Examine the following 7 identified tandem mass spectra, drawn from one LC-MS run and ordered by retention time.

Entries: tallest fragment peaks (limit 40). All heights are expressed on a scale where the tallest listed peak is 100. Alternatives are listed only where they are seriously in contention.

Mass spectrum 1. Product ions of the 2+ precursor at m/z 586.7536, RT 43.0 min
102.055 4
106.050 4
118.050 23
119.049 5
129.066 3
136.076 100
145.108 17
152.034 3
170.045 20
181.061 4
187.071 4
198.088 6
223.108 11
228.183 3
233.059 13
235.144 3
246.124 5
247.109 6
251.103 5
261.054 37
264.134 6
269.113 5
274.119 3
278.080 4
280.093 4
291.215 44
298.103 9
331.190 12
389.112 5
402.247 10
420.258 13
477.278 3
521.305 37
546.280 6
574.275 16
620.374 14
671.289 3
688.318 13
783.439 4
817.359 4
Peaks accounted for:
102.055  imm(E)
106.050  y1
136.076  imm(Y)
145.108  cleaved tag
251.103  y2-H2O
269.113  y2
331.190  b1
546.280  a3
574.275  b3
671.289  b4-NH3
688.318  b4
817.359  b5
Proposed sequence: (itraq4)-WNENESYS
Match confidence: 99%
Modifications: an iTRAQ 4-plex tag on the N-terminus; Calculated mass: 1171.4904 Da; Bonds covered: 6 of 7; Protein's organism: Homo sapiens

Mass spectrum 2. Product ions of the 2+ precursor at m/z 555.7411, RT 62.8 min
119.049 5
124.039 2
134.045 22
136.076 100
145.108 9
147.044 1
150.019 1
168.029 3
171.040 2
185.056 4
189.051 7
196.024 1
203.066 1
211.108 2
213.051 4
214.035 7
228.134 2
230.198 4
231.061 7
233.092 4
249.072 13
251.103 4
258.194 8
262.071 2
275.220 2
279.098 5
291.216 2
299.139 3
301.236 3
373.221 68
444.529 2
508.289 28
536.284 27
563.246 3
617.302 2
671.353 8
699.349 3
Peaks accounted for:
134.045  y1
136.076  imm(Y)
145.108  cleaved tag
230.198  a1
231.061  y2-H2O
249.072  y2
251.103  internal-DY-CO
258.194  b1
279.098  internal-DY
373.221  b2
508.289  a3
536.284  b3
671.353  a4
699.349  b4
Proposed sequence: (itraq4)-LDYYYDD
Match confidence: 99%
Modifications: an iTRAQ 4-plex tag on the N-terminus; Calculated mass: 1109.4675 Da; Bonds covered: 6 of 6; Protein's organism: Homo sapiens

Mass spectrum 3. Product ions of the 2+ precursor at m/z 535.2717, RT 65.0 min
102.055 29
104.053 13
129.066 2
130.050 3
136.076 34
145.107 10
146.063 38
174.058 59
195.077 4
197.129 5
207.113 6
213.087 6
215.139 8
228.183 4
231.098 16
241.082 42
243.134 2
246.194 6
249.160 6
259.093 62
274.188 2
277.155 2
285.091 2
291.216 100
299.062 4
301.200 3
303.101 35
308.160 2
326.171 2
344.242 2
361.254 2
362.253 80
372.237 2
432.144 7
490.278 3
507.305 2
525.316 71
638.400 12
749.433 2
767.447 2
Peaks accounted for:
102.055  imm(E)
104.053  imm(M)
136.076  imm(Y)
146.063  a1
174.058  b1
215.139  internal-EI-CO
231.098  internal-EE-CO
241.082  internal-EE-H2O
243.134  internal-EI
249.160  internal-IY-CO
259.093  internal-EE
274.188  y1-NH3
277.155  internal-IY
285.091  b2-H2O
291.216  y1
303.101  b2
344.242  y2-H2O
362.253  y2
432.144  b3
507.305  y3-H2O
525.316  y3
638.400  y4
749.433  y5-H2O
767.447  y5
Proposed sequence: (ac)-MEEIYAK(itraq4)
Match confidence: 99%
Modifications: acetylation on the N-terminus and an iTRAQ 4-plex tag on K7; Calculated mass: 1068.5283 Da; Bonds covered: 6 of 6; Protein's organism: Homo sapiens

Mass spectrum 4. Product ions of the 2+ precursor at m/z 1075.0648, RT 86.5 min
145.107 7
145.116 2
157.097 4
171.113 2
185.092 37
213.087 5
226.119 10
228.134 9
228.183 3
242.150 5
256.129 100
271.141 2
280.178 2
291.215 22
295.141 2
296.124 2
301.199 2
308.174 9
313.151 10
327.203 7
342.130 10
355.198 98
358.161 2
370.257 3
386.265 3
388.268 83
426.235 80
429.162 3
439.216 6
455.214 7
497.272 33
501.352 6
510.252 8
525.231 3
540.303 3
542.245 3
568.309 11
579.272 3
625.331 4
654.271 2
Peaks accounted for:
157.097  a2
171.113  internal-AV
185.092  b2
213.087  internal-PD
226.119  internal-PQ
228.134  a3
242.150  internal-AAV
256.129  b3
271.141  internal-AAAG
291.215  y1
295.141  internal-PQS-H2O
313.151  internal-PQS
327.203  a4
342.130  internal-PDE
355.198  b4
358.161  internal-DEL
370.257  y2-H2O
388.268  y2
426.235  b5
429.162  internal-SPDE
455.214  internal-PDEL
497.272  b6
501.352  y3
525.231  internal-PQSPD
568.309  b7
625.331  b8
654.271  internal-PQSPDE
Proposed sequence: (ac)-AAAVAAAGAGEPQSPDELLPK(itraq4)
Match confidence: 99%
Modifications: acetylation on the N-terminus and an iTRAQ 4-plex tag on K21; Calculated mass: 2148.1184 Da; Bonds covered: 10 of 20; Protein's organism: Homo sapiens

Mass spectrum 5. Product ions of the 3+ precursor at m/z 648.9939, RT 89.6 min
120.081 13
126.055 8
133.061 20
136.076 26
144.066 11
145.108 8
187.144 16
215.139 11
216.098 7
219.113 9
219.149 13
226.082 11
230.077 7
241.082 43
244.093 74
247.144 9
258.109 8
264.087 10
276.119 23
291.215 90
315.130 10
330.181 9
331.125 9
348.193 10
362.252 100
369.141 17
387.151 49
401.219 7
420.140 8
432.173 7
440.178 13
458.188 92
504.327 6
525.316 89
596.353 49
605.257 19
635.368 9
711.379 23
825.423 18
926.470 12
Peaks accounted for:
120.081  imm(F)
136.076  imm(Y)
144.066  b1
187.144  internal-TL-CO
215.139  internal-TL
216.098  internal-TN
219.113  internal-AF
219.149  internal-FV-CO
230.077  internal-ND
241.082  b2-H2O
244.093  internal-DQ
247.144  internal-FV
291.215  y1
315.130  internal-DQA
330.181  internal-FVT-H2O
331.125  internal-TND
348.193  internal-FVT
362.252  y2
369.141  b3-H2O
387.151  b3
432.173  internal-TTND
440.178  b4-H2O
458.188  b4
525.316  y3
596.353  y4
605.257  b5
711.379  y5
825.423  y6
926.470  y7
Proposed sequence: (ac)-TDQAFVTLTTNDAYAK(itraq4)
Match confidence: 99%
Modifications: acetylation on the N-terminus and an iTRAQ 4-plex tag on K16; Calculated mass: 1943.9598 Da; Bonds covered: 11 of 15; Protein's organism: Homo sapiens

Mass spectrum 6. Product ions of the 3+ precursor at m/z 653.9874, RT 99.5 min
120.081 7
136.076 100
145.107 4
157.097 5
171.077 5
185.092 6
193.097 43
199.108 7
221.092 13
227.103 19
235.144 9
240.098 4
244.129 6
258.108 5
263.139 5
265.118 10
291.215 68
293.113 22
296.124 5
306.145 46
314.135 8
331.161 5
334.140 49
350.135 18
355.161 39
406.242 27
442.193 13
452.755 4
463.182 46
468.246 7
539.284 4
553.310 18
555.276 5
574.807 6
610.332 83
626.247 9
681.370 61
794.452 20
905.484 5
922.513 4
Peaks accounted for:
120.081  imm(F)
136.076  imm(Y)
157.097  internal-SP-CO
171.077  b2
185.092  internal-SP
193.097  internal-GY-CO
199.108  internal-PE-CO
221.092  internal-GY
227.103  internal-PE
235.144  internal-YV-CO
240.098  internal-EQ-H2O
258.108  internal-EQ
263.139  internal-YV
265.118  internal-YE-CO
291.215  y1
293.113  internal-YE
296.124  internal-SPE-H2O
306.145  a3
314.135  internal-SPE
334.140  b3
350.135  internal-GYE
355.161  internal-PEQ
406.242  y2
442.193  internal-SPEQ
452.755  y7-H2O(2+)
463.182  b4
468.246  internal-PEQL
539.284  internal-PEQLA
553.310  y3
574.807  y9(2+)
610.332  y4
626.247  b5
681.370  y5
794.452  y6
905.484  y7-NH3
922.513  y7
Proposed sequence: (ac)-AGYEYVSPEQLAGFDK(itraq4)
Match confidence: 99%
Modifications: acetylation on the N-terminus and an iTRAQ 4-plex tag on K16; Calculated mass: 1958.9384 Da; Bonds covered: 12 of 15; Protein's organism: Homo sapiens

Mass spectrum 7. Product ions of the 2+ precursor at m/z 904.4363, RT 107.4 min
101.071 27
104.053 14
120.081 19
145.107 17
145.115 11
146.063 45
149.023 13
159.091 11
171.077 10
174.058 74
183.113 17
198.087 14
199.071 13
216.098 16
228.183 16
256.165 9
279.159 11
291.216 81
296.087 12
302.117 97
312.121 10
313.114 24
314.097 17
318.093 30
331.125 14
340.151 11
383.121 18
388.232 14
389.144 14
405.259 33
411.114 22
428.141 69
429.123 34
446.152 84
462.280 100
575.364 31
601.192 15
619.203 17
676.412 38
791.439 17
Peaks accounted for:
101.071  imm(Q)
104.053  imm(M)
146.063  a1
159.091  imm(W)
174.058  b1
198.087  internal-QS-H2O
216.098  internal-QS
291.216  y1
302.117  b2
313.114  internal-QSD-H2O
318.093  internal-SDD
331.125  internal-QSD
388.232  y2-NH3
405.259  y2
446.152  internal-QSDD
462.280  y3
575.364  y4
601.192  b5-H2O
619.203  b5
676.412  y5
791.439  y6
Proposed sequence: (ac)-MQSDDVIWDTLGNK(itraq4)
Match confidence: 99%
Modifications: acetylation on the N-terminus and an iTRAQ 4-plex tag on K14; Calculated mass: 1806.8580 Da; Bonds covered: 9 of 13; Protein's organism: Homo sapiens

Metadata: Sample origin: Homo sapiens. Quantitative proteomics comparing a metastatic clone of the colorectal cancer cell line HCT116 with its non-metastatic parent clone. Samples were iTRAQ 4-plex labelled (metastatic: 116/117. The sample: strain: HCT116; material: cells; health: colorectal cancer; itraq mix: metastatic clone (116, 117) vs non-metastatic parent clone (114, 115). Digestion enzyme: trypsin. Measurements were performed with LTQ Orbitrap Velos as the instrument.